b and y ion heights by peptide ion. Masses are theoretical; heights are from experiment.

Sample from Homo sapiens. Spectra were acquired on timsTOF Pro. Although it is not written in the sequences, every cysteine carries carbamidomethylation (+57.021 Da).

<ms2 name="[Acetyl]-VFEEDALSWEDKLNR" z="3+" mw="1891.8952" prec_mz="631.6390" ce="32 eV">
<mz_array>289.162 323.188 418.197 524.265 530.341 616.325 645.368 673.839 733.304 738.360 774.410 802.878 802.881 960.490 1047.522</mz_array>
<intensity_array>187 999 382 656 624 757 406 398 421 913 718 913 757 265 351</intensity_array>
<label>"y2" "y5(2+)" "b3" "y8(2+)" "y4" "y10(2+)" "y5" "y11(2+)" "b6" "y12(2+)" "y6" "b13(2+)" "y13(2+)" "y7" "y8"</label>
</ms2>

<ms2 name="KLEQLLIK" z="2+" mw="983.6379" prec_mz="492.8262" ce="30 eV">
<mz_array>242.186 260.197 371.229 373.281 486.365 499.287 612.372 614.424 725.456 743.466 838.540 856.550</mz_array>
<intensity_array>732 556 183 619 338 436 908 612 457 999 281 802</intensity_array>
<label>"b2" "y2" "b3" "y3" "y4" "b4" "b5" "y5" "b6" "y6" "b7" "y7"</label>
</ms2>

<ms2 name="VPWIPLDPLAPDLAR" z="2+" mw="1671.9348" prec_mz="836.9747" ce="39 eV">
<mz_array>359.240 383.208 496.292 571.320 593.345 642.357 706.429 755.441 821.456 852.494 918.508 967.521 1031.592 1080.605 1177.658 1290.742 1314.709 1476.821</mz_array>
<intensity_array>140 633 999 180 137 21 93 104 47 213 47 57 61 74 275 97 123 87</intensity_array>
<label>"y3" "b3" "b4" "y5" "b5" "y6" "b6" "y7" "b7" "y8" "b8" "y9" "b9" "y10" "y11" "y12" "b12" "y13"</label>
</ms2>

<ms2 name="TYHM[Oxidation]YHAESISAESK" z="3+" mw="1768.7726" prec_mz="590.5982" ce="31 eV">
<mz_array>234.145 265.118 363.187 402.177 425.171 434.225 460.690 521.257 525.211 529.759 549.213 568.727 611.291 634.341 668.785 684.809 704.304 721.373 753.338 812.341 850.415 921.452 1221.575</mz_array>
<intensity_array>692 91 272 384 545 433 615 545 629 391 217 203 391 300 238 999 510 391 461 356 286 168 224</intensity_array>
<label>"y2" "b2" "y3" "b3" "b6(2+)" "y4" "b7(2+)" "y5" "b8(2+)" "y10(2+)" "b4" "b9(2+)" "y11(2+)" "y6" "b11(2+)" "y12(2+)" "b12(2+)" "y7" "y13(2+)" "b14(2+)" "y8" "y9" "y11"</label>
</ms2>

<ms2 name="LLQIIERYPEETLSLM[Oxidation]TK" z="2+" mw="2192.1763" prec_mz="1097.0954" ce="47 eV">
<mz_array>248.160 355.234 395.196 468.318 508.280 581.402 595.312 708.396 710.445 809.444 866.546 1029.609 1164.582 1485.795</mz_array>
<intensity_array>143 688 986 999 700 441 921 311 739 545 130 389 818 285</intensity_array>
<label>"y2" "b3" "y3" "b4" "y4" "b5" "y5" "y6" "b6" "y7" "b7" "b8" "y10" "b12"</label>
</ms2>

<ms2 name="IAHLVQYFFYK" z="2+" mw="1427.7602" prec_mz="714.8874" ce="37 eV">
<mz_array>310.176 322.187 435.271 457.245 534.340 604.313 662.398 767.376 825.462 895.435 994.503 1107.587 1119.599 1282.662</mz_array>
<intensity_array>218 823 185 999 428 495 386 302 378 84 311 294 344 520</intensity_array>
<label>"y2" "b3" "b4" "y3" "b5" "y4" "b6" "y5" "b7" "y6" "y7" "y8" "b9" "b10"</label>
</ms2>

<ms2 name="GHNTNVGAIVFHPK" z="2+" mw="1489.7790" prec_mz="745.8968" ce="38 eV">
<mz_array>244.166 309.131 381.224 410.178 524.221 528.293 623.290 627.361 680.311 740.445 751.348 811.482 864.432 868.504 963.501 967.572 1081.615 1110.569 1182.663 1247.628 1296.706</mz_array>
<intensity_array>999 744 723 425 861 393 595 861 680 500 627 489 574 648 393 340 298 425 117 393 223</intensity_array>
<label>"y2" "b3" "y3" "b4" "b5" "y4" "b6" "y5" "b7" "y6" "b8" "y7" "b9" "y8" "b10" "y9" "y10" "b11" "y11" "b12" "y12"</label>
</ms2>

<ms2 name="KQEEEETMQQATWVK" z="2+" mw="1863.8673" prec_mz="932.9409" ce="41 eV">
<mz_array>246.181 257.161 386.203 432.261 515.246 533.308 604.345 644.289 732.404 773.331 860.462 874.379 1005.419 1092.551 1350.636 1619.701</mz_array>
<intensity_array>533 371 428 323 523 780 438 390 228 523 447 342 999 571 105 95</intensity_array>
<label>"y2" "b2" "b3" "y3" "b4" "y4" "y5" "b5" "y6" "b6" "y7" "b7" "b8" "y9" "y11" "b13"</label>
</ms2>

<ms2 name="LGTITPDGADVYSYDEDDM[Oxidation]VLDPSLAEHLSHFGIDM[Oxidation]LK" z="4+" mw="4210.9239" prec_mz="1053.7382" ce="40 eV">
<mz_array>272.160 385.245 486.292 522.259 583.345 692.365 698.372 755.393 757.377 813.919 826.430 905.961 941.457 963.475 976.492 1020.017 1040.526 1069.551 1143.069 1200.582 1203.589 1258.096 1290.621 1322.617 1380.131 1442.710 1453.685 1505.178 1568.712 1636.244</mz_array>
<intensity_array>875 434 999 550 434 186 527 364 519 829 77 434 604 775 441 891 480 542 496 465 349 333 333 434 279 240 217 372 77 124</intensity_array>
<label>"b3" "b4" "b5" "y4" "b6" "y6" "b7" "b8" "y13(2+)" "y14(2+)" "b9" "y16(2+)" "b10" "y17(2+)" "y8" "y18(2+)" "b11" "y19(2+)" "y20(2+)" "y21(2+)" "b12" "y22(2+)" "b13" "y23(2+)" "y24(2+)" "y12" "b14" "y26(2+)" "b15" "y28(2+)"</label>
</ms2>

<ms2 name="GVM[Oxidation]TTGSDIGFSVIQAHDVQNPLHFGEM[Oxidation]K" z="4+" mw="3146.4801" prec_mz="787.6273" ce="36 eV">
<mz_array>294.148 304.133 405.180 480.212 487.742 506.228 544.763 563.249 608.793 627.281 650.281 658.327 715.840 764.340 765.308 784.370 819.888 859.414 877.424 878.392 883.918 916.928 935.414 940.460 974.476 989.994 1030.491 1033.510 1087.513 1088.519 1107.044 1135.555 1136.039 1169.514 1192.097 1192.581 1216.578 1249.610 1372.161 1567.732</mz_array>
<intensity_array>381 593 923 491 728 686 719 440 745 821 406 660 398 398 381 652 339 500 220 618 999 178 288 719 110 288 525 838 178 186 423 626 660 305 347 178 220 195 525 381</intensity_array>
<label>"y2" "b3" "b4" "y4" "y8(2+)" "b5" "y9(2+)" "b6" "y10(2+)" "y5" "b7" "y11(2+)" "y12(2+)" "y6" "b8" "y13(2+)" "y14(2+)" "b17(2+)" "y7" "b9" "y15(2+)" "b18(2+)" "b10" "y16(2+)" "y8" "y17(2+)" "b20(2+)" "y18(2+)" "b21(2+)" "y9" "y19(2+)" "y20(2+)" "b22(2+)" "b12" "y21(2+)" "b23(2+)" "y10" "y22(2+)" "y25(2+)" "y13"</label>
</ms2>

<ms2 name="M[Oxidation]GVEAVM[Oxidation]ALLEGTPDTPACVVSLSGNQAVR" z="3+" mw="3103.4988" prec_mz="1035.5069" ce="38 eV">
<mz_array>345.224 473.283 504.212 587.326 603.281 644.347 729.380 731.379 750.316 779.904 821.353 844.464 885.944 931.496 934.437 936.468 964.978 1029.500 1030.564 1047.521 1086.042 1129.632 1176.564 1233.585 1334.633 1457.753 1558.801</mz_array>
<intensity_array>696 205 90 221 581 287 442 679 401 999 369 410 524 344 229 491 344 393 303 524 377 352 262 82 360 82 90</intensity_array>
<label>"y3" "y4" "b5" "y5" "b6" "y6" "y14(2+)" "y7" "b7" "y15(2+)" "b8" "y8" "y17(2+)" "y9" "b9" "y18(2+)" "y19(2+)" "y20(2+)" "y10" "b10" "y21(2+)" "y11" "b11" "b12" "b13" "y14" "y15"</label>
</ms2>

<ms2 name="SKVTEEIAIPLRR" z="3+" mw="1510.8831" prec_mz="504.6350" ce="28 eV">
<mz_array>216.134 271.182 315.203 327.724 331.220 419.785 484.306 486.274 541.357 545.293 548.827 591.342 599.351 648.885 654.441 725.478 787.420 838.562 967.605</mz_array>
<intensity_array>403 467 508 310 345 432 479 391 298 304 514 520 666 999 298 415 146 345 257</intensity_array>
<label>"b2" "y4(2+)" "b3" "y5(2+)" "y2" "y7(2+)" "y8(2+)" "b9(2+)" "y4" "b5" "y9(2+)" "b11(2+)" "y10(2+)" "y11(2+)" "y5" "y6" "b7" "y7" "y8"</label>
</ms2>